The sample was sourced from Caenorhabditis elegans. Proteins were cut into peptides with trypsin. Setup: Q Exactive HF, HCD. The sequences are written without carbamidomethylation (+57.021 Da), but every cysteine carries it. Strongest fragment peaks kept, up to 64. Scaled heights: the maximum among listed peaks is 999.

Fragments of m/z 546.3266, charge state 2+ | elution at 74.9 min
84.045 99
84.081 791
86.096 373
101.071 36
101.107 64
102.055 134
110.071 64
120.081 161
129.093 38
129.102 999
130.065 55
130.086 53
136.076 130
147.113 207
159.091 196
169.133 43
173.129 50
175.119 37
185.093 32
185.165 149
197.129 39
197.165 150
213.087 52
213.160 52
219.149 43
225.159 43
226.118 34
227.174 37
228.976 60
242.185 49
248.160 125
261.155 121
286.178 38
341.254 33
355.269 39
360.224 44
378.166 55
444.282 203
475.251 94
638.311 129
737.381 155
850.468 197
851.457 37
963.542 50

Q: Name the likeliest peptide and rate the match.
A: KLIVYDVNK
Conf.: 0.99

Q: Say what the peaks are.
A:
147.11: y(1)
261.16: y(2)
360.22: y(3)
475.25: y(4)
638.31: y(5)
737.38: y(6)
850.47: y(7)
963.54: y(8)
242.19: b(2)
355.27: b(3)
129.10: y(1)-H2O
130.09: y(1)-NH3
225.16: b(2)-NH3
101.11: a(1)
378.17: internal VYD
84.08: imm(K-NH3)
86.10: imm(L/I)
136.08: imm(Y)

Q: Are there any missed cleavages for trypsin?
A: The number of missed sites is 1: after K1.

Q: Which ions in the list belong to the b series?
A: b2 and b3.

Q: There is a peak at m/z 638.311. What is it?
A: It is y(5) at m/z 638.311: the last 5 residues (YDVNK), charge 1+.

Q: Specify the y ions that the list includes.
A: y1, y2, y3, y4, y5, y6, y7 and y8.